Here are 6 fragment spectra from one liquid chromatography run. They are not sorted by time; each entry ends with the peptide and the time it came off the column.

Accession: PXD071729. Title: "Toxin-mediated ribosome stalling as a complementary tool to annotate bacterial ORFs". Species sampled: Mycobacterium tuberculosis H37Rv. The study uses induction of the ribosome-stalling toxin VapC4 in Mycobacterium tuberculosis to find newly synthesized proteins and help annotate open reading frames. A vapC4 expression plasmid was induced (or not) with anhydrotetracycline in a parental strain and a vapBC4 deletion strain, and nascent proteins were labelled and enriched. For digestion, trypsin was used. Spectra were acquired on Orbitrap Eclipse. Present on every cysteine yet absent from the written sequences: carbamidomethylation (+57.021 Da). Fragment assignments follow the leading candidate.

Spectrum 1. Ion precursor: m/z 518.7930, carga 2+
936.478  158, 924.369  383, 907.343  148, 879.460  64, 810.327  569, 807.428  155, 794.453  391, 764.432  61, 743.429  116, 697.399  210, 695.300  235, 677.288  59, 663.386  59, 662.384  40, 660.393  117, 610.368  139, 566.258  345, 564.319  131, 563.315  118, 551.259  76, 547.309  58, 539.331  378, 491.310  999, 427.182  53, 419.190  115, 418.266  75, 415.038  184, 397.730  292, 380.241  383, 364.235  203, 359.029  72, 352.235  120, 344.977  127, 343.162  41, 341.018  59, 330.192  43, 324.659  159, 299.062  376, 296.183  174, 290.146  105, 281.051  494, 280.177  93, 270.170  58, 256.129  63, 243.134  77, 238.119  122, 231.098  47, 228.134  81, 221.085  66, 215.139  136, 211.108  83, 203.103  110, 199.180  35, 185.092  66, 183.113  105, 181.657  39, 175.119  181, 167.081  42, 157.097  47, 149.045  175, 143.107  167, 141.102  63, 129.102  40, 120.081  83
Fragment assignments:
y1 175.119
y5 539.331
y5 2+ 270.170
y6 610.368
y7 697.399
y8 794.453
y8 2+ 397.730
b2 243.134
a2 215.139
Top hit: LEPSAPVAPR
Estimated confidence: 0.99
Probable second peptide in the scan: LNDEFEDR (2+), giving b2 228.134, y2 290.146, b3 343.162, y3 419.190, y4 566.258, y5 695.300, y6 810.327, y7 924.369
Recorded at 102.0 min

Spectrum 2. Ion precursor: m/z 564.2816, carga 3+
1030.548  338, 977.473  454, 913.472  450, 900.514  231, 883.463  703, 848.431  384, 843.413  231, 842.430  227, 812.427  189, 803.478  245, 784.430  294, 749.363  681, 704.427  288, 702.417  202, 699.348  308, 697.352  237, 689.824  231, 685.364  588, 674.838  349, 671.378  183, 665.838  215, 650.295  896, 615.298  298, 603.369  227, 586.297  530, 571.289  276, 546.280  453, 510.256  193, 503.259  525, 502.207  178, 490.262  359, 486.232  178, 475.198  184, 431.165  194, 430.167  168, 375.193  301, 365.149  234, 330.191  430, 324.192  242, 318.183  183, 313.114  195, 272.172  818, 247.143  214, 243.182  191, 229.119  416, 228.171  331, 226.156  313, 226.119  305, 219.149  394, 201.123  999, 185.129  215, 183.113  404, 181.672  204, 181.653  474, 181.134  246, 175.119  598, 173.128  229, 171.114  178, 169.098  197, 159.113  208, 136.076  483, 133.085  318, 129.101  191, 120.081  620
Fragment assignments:
y1 175.119
y4 503.259
y5 650.295
y6 749.363
y7 848.431
y8 977.473
b2 229.119
b6 615.298
b8 843.413
y4-NH3 486.232
y5-CH4SO 586.297
y6-CH4SO 685.364
y7-CH4SO 784.430
y8-CH4SO 913.472
b3-H2O 324.192
b5-H2O 510.256
a2 201.123
Top hit: EVIADSVEVVM[Oxidation]QAER
Estimated confidence: 0.99
Recorded at 119.6 min

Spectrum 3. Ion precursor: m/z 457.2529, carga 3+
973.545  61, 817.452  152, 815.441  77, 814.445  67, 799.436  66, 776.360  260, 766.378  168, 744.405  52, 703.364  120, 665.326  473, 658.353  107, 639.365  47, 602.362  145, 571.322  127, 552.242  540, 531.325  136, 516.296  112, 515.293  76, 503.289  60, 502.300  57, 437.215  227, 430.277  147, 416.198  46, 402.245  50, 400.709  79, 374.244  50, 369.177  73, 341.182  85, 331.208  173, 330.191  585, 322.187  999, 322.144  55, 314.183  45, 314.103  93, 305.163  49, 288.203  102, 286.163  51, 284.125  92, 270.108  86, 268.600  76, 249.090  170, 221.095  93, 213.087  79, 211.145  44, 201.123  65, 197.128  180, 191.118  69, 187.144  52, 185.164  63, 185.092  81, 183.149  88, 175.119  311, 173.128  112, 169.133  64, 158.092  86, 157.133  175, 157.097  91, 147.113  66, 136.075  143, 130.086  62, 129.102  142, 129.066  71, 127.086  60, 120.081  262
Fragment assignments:
y1 175.119
y3 331.208
y4 430.277
y5 531.325
y6 602.362
y8 817.452
y10 973.545
y1-NH3 158.092
y3-NH3 314.183
y8-H2O 799.436
a2 157.133
Top hit: ALPDGVSQATVGVR
Estimated confidence: 0.99
Recorded at 110.4 min

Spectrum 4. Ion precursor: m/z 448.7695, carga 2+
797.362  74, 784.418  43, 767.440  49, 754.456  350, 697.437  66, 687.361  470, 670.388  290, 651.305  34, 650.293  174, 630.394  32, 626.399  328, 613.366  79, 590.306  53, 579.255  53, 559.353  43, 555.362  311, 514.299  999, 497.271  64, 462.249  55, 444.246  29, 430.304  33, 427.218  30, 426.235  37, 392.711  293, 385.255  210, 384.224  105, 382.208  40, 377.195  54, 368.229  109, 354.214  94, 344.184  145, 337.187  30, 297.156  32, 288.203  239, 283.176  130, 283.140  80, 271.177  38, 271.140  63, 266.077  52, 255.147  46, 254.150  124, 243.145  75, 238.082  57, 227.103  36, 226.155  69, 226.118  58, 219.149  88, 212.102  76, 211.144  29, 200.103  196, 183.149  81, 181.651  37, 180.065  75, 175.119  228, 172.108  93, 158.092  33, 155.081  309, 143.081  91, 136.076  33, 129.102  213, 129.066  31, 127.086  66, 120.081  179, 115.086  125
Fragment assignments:
y1 175.119
y2 288.203
y3 385.255
y5 555.362
y6 626.399
y7 697.437
y8 754.456
b2 143.081
b3 200.103
b4 271.140
y1-NH3 158.092
y2-NH3 271.177
y3-NH3 368.229
a2 115.086
a3 172.108
a4 243.145
Top hit: AAGAAGIPIR
Estimated confidence: 0.99
Probable second peptide in the scan: AGPGVPELR (2+), giving b2 129.066, b3 226.118, b4 283.140, b5 382.208, y4 514.299, y5 613.366, y6 670.388, y7 767.440
Recorded at 112.6 min

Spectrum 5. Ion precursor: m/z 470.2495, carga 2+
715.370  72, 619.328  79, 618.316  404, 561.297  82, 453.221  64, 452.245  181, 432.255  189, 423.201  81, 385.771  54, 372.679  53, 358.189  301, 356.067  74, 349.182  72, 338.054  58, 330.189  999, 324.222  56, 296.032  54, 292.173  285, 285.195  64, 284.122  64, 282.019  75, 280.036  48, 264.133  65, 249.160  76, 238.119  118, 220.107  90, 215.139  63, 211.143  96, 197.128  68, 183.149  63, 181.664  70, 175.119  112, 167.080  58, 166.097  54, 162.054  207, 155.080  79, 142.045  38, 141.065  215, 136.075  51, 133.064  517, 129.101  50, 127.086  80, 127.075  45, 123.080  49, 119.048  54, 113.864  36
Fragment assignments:
y1 175.119
y4 432.255
y5 561.297
y6 618.316
y7 715.370
y7 2+ 358.189
y7-H2O 2+ 349.182
a2 197.128
internal PGE 284.122
Top hit: [Gln->pyro-Glu]-QLPGEGVTR
Estimated confidence: 0.99
Recorded at 72.8 min

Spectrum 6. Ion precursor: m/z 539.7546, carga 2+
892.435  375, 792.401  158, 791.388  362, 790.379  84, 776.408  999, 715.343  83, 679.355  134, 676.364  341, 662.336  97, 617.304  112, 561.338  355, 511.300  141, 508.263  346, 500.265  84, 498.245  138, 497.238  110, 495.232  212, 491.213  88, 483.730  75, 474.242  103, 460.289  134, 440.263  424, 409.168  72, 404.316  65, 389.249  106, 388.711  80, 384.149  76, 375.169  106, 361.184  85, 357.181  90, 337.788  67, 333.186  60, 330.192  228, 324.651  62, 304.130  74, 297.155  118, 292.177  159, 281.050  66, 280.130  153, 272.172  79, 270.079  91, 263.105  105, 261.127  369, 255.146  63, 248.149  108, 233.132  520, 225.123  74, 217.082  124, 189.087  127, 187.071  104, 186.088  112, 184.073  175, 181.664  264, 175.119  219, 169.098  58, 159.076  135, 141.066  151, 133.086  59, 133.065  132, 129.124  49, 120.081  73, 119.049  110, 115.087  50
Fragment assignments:
y1 175.119
y3 389.249
y4 460.289
y5 561.338
y6 676.364
y7 791.388
y8 892.435
b2 187.071
y9-H2O 2+ 495.232
a2 159.076
Top hit: ADTDDTATLR
Estimated confidence: 0.99
Recorded at 87.8 min